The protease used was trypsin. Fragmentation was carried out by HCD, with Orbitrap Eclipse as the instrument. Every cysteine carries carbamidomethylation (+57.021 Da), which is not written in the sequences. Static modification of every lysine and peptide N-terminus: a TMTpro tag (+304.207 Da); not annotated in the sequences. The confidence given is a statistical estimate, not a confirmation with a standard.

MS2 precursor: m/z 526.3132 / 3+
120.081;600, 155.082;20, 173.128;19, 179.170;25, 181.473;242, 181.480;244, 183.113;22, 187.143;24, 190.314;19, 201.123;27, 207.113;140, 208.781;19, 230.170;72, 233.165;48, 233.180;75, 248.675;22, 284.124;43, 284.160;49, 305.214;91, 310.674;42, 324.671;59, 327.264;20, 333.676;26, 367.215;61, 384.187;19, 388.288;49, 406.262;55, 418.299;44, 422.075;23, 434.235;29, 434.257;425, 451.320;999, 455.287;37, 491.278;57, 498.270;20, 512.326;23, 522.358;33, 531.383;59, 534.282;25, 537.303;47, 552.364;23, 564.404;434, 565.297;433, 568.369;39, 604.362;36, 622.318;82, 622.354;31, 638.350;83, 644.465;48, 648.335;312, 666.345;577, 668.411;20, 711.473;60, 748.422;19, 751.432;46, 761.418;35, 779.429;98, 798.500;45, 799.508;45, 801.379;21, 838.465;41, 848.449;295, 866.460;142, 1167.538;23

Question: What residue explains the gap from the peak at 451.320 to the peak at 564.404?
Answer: Observed 113.084, residue mass 113.084, matched to leucine or isoleucine (L/I).

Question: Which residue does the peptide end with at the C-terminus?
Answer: Lysine (K).

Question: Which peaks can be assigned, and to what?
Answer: y1 +K = 451.320, y2 +L = 564.404, y3 +F = 711.473, y4 +S = 798.500, b1 +E = 434.257, b2 +M = 565.297, b3 +T = 666.345, b4 +L = 779.429, b5 +S = 866.460, b3-H2O = 648.335, b4-H2O = 761.418, b5-H2O = 848.449, a1 = 406.262, a2 = 537.303, a3 = 638.350, a4 = 751.432, a5 = 838.465, internal LS-CO = 173.128, internal LS-H2O = 183.113, internal LS = 201.123, Imm-F = 120.081, intact tag = 305.214, y4 13C = 799.508

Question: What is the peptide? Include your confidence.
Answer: EMTLSFLK (prob. 0.99)

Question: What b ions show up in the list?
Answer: b1, b2, b3, b4 and b5.

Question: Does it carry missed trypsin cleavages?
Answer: No.